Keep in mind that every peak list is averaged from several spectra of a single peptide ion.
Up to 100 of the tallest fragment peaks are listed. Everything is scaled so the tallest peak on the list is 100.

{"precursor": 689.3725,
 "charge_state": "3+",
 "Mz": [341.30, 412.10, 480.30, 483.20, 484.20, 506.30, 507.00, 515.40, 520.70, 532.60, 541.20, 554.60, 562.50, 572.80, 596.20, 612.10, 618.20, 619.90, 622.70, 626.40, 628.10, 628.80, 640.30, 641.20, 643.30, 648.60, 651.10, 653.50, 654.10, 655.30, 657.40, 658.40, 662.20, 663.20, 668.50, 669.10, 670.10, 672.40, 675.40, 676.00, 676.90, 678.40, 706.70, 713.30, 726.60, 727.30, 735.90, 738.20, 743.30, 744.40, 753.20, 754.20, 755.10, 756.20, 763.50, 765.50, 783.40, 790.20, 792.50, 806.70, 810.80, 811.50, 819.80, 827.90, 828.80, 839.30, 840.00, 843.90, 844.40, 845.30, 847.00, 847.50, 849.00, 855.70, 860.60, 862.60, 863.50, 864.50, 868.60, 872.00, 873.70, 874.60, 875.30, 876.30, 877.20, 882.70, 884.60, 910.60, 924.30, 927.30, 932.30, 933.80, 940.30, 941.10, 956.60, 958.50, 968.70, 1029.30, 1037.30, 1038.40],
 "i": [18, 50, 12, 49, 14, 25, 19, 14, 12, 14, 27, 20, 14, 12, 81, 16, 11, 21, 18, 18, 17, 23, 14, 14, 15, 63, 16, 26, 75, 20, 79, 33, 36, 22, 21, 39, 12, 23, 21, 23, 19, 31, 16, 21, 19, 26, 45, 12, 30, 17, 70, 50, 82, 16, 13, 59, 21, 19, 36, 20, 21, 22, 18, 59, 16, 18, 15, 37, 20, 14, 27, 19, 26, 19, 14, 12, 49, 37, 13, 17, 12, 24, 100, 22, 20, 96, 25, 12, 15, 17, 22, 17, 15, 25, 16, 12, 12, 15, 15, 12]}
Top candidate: IADQLIVGGGIANTFIAAQGH, confident
PTMs: none
Chemical formula: C92H148N26O28
Intensity explained: 25%
Bond coverage: 10 of 20
Protein's organism: Escherichia coli
Residues the ladder does not order: I1-L5, I6-V7, G9-I11, A12-N13, Q19-H21
Fragment matches: y4 (412.10), y5 (483.20), y6 (596.20), y7 (743.30), y8 (844.40), y10^2 (515.40), y13^2 (628.80), y14^2 (657.40), y16^2 (763.50), b5 (541.20), b14^2 (662.20), b15^2 (735.90), b16^2 (792.50), b17^2 (827.90), b18^2 (863.50), y5+i (484.20), y7+i (744.40), y8+i (845.30)

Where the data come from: Derived from Escherichia coli. Which fragmentation method? CID. Expect fragment mass errors of up to 0.5 m/z.